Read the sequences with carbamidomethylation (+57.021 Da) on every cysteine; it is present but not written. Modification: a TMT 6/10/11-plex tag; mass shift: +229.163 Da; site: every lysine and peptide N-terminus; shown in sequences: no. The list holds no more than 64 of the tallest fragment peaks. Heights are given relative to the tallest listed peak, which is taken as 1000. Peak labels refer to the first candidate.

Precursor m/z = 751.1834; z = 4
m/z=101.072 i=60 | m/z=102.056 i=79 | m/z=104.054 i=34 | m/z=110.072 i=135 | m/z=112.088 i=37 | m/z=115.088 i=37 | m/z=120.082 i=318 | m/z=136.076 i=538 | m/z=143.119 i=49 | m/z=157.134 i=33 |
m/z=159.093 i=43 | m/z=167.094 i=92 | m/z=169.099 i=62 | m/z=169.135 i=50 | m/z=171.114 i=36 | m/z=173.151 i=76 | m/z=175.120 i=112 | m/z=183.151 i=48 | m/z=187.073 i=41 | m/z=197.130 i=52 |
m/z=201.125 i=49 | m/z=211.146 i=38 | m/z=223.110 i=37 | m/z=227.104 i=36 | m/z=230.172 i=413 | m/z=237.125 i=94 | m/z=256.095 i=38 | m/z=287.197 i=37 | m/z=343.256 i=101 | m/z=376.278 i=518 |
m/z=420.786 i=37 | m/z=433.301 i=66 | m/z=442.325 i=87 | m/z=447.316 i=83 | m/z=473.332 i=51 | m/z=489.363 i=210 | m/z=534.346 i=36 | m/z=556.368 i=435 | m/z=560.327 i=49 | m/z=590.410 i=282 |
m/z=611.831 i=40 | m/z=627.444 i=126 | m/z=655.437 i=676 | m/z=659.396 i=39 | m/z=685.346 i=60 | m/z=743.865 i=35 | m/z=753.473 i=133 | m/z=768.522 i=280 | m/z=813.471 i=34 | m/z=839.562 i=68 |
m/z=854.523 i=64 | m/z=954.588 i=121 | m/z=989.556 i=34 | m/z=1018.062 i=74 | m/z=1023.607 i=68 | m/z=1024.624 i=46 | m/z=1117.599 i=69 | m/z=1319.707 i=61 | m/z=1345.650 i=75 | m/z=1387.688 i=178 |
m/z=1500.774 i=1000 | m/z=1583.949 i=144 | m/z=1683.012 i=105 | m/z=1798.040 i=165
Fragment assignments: {"376.278": "y1", "489.363": "y2", "590.410": "y3", "753.473": "y4", "854.523": "y5", "1024.624": "y7", "1583.949": "y10", "1683.012": "y11", "1798.040": "y12", "1117.599": "y16²⁺", "343.256": "b1", "442.325": "b2", "556.368": "b3", "655.437": "b4", "768.522": "b5", "839.562": "b6", "954.588": "b7", "1319.707": "b10", "989.556": "b14²⁺", "1018.062": "b15²⁺", "287.197": "y3-NH3²⁺", "1023.607": "b8-H2O", "627.444": "a4", "143.119": "internal GL-CO", "171.114": "internal GL", "187.073": "internal AD", "560.327": "internal SKD", "659.396": "internal DVSK", "136.076": "Y immonium", "230.172": "cleaved tag"}
Best hit: LVNVLADSYDVSKDGLTYTIK
Confidence: firm
Other possibilities: -
PTMs: only the fixed ones; Molecular formula: C128[13C]12H228N27[15N]3O41; Calculated monoisotopic mass: 3000.6992 Da; Error: +1.8 ppm; Explained intensity: 61%; Neutral mass: 3000.704 Da

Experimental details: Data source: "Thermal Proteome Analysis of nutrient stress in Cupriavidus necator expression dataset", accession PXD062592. Biological source: Cupriavidus necator H16. Sample conditions: strain: H16; material: cells. Peptides were produced with trypsin as the protease. Source instrument: Q Exactive. Note that fragments of known charge are reported as if singly charged.